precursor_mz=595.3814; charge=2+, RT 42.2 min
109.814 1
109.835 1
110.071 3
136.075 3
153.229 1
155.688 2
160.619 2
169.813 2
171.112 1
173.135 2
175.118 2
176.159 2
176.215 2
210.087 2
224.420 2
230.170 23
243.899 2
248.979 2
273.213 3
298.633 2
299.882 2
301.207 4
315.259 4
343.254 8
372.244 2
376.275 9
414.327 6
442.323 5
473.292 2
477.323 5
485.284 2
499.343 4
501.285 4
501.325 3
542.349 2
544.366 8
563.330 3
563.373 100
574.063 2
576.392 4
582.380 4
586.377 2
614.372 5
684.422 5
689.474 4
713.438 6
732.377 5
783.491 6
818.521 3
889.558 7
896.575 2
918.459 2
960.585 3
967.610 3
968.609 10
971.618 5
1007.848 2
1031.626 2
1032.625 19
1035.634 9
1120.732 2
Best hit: (tmt)-AAELVTK(tmt)
Match probability: 0.99
PTMs: a TMT 6/10/11-plex tag on the N-terminus and a TMT 6/10/11-plex tag on K7 | Formula: C48[13C]8H98N10[15N]2O15 | Calculated monoisotopic mass: 1188.7484 Da | Error: -0.1 ppm | Intensity explained: 24% | Bonds covered: 6 of 6 | From protein: Selenocysteine lyase (SCLY, A0ABI7X0A7) | Residues: 299-305 | Organism: Felis catus
Ions assigned: y1 at 376.28 | y2 at 477.32 | y3 at 576.39 | y4 at 689.47 | y5 at 818.52 | y6 at 889.56 | b1 at 301.21 | b2 at 372.24 | b3 at 501.29 | b4 at 614.37 | b5 at 713.44 | a1 at 273.21 | a3 at 473.29 | p-H2O^2+ at 586.38 | cleaved tag at 230.17

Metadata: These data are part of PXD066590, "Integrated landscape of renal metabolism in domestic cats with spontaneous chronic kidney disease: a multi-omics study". Species: Felis catus. The sample: material: kidney medulla. The digestion used trypsin. Measurements were performed with Orbitrap Fusion Lumos as the instrument.